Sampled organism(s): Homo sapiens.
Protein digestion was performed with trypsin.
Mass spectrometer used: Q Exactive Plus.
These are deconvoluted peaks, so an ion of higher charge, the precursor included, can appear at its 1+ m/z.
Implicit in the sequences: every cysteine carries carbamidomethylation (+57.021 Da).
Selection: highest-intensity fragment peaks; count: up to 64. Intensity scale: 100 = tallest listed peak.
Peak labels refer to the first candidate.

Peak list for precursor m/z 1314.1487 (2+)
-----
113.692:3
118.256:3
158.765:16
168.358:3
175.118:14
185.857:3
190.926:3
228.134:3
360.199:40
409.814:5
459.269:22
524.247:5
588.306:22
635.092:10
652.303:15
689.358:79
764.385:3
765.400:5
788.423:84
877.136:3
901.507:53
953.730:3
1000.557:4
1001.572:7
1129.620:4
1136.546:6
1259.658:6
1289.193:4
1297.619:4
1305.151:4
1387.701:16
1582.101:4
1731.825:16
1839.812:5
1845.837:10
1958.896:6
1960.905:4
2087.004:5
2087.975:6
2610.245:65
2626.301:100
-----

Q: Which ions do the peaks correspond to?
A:
- y1, 175.118
- internal LN, 228.134
- y3, 360.199
- y4, 459.269
- b6-NH3, 524.247
- y5, 588.306
- b8-NH3, 652.303
- y6, 689.358
- b9-NH3, 765.400
- y7, 788.423
- y8, 901.507
- y10, 1129.620
- y21++, 1136.546
- precursor-H2O++, 1305.151
- y12, 1387.701
- y15, 1731.825
- y19, 2087.004

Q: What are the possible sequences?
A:
* GALNGQGALNSQEEEEVIVTEVGQR [99%]

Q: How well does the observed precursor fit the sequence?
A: -0.2 ppm, based on a calculated m/z of 1314.1490.

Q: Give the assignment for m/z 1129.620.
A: The signal at m/z 1129.620 corresponds to y10, namely the last 10 residues (EVIVTEVGQR), charge 1+.